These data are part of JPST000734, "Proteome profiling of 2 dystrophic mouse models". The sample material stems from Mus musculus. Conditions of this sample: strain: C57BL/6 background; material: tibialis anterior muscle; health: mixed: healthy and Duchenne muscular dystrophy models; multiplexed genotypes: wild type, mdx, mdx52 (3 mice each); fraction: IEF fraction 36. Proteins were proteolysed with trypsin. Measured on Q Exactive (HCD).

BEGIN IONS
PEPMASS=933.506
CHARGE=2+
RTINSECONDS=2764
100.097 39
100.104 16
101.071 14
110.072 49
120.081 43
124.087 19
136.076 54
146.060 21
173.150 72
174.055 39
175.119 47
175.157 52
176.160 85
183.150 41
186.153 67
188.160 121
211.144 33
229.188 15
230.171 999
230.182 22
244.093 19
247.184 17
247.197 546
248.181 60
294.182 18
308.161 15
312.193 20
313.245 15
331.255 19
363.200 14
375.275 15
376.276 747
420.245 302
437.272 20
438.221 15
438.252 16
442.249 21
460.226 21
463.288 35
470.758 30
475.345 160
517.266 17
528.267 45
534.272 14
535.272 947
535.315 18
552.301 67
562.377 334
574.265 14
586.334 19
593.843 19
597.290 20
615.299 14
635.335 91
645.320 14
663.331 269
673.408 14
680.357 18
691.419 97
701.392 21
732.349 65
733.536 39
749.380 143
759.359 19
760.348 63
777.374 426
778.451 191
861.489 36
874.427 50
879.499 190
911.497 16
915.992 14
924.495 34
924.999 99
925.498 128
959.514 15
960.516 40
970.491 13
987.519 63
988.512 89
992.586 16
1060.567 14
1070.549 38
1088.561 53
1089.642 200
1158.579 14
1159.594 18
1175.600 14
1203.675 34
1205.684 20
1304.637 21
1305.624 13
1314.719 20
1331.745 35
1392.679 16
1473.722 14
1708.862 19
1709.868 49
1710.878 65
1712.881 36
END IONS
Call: (tmt)-W(kyn)DQNPLTSESVK(tmt) (90%)
Elemental formula: C76[13C]8H134N18[15N]2O27 | Cleavages seen: 11 of 11 | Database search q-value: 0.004 | From protein: Phosphopentomutase (Pgm2, Q7TSV4) | Protein positions: 33-44 | Organism: Mus musculus | Measured neutral mass: 1864.997 Da | Order taken from the database: none
Ions assigned: 101.071 = immonium Q | 183.150 = internal PL-28 | 211.144 = internal PL | 230.171 = intact tag | 244.093 = internal DQ | 294.182 = internal PLT-18 | 312.193 = internal PLT | 376.276 = y1 | 420.245 = b1 | 475.345 = y2 | 517.266 = b2-18 | 528.267 = internal PLTSE | 535.272 = b2 | 562.377 = y3 | 615.299 = internal PLTSES | 635.335 = a3 | 645.320 = b3-18 | 663.331 = b3 | 673.408 = y4-18 | 691.419 = y4 | 749.380 = a4 | 759.359 = b4-18 | 760.348 = b4-17 | 777.374 = b4 | 778.451 = y5 | 861.489 = y6-18 | 874.427 = b5 | 879.499 = y6 | 924.495 = precursor-18^2+ | 924.999 = precursor-17^2+ | 925.498 = precursor-17^2+ iso1 | 959.514 = a6 | 970.491 = b6-17 | 987.519 = b6 | 992.586 = y7 | 1060.567 = a7 | 1070.549 = b7-18 | 1088.561 = b7 | 1089.642 = y8 | 1175.600 = b8 | 1203.675 = y9 | 1304.637 = b9 | 1314.719 = y10-17 | 1331.745 = y10